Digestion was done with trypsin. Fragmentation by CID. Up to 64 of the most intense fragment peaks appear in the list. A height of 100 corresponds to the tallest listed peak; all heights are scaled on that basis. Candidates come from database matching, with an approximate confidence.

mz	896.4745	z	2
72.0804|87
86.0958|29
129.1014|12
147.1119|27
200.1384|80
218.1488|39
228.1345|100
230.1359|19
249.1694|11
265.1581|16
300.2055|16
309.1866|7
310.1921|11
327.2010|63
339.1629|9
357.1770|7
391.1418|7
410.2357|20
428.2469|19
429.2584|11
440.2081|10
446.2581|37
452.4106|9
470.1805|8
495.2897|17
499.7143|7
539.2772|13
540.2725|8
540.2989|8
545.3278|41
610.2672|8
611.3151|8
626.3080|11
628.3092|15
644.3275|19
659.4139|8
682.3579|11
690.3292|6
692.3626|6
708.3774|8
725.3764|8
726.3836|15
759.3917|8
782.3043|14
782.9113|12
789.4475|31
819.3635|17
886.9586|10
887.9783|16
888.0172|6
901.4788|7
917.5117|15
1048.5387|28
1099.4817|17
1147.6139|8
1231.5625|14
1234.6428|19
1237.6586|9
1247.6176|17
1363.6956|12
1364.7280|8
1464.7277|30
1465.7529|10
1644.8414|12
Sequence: none found
Precursor neutral mass: 1790.934 Da